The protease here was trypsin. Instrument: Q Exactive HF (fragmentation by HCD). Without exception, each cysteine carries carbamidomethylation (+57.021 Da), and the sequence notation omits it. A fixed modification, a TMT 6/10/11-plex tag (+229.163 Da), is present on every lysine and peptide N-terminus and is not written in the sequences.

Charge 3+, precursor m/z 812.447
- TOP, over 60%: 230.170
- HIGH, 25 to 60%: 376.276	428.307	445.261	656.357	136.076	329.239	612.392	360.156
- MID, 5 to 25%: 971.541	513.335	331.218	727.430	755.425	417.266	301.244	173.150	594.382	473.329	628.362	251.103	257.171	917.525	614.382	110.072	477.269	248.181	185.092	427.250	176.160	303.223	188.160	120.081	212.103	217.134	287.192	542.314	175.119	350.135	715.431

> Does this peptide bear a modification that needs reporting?
Nope.

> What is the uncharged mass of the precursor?
The expression (m/z − 1.00728) × 3 evaluates to 2434.319 Da.

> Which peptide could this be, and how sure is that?
VVPSPFDYADVVTTTTHK
Confidence in the match: 99%

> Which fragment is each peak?
imm. H = 110.072, imm. F = 120.081, imm. Y = 136.076, internal PS = 185.092, intact tag = 230.170, y2²⁺ = 257.171, a1 = 301.244, b1 = 329.239, internal DYA = 350.135, internal PFD = 360.156, y1 = 376.276, b2 = 428.307, y2 = 513.335, b4-H2O = 594.382, b4 = 612.392, y3 = 614.382, y4 = 715.431, y6 = 917.525, b7 = 971.541

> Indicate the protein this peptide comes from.
Serine hydroxymethyltransferase (EHUX00137_LOCUS44726, A0A7S3TWL3), residues 273 to 290.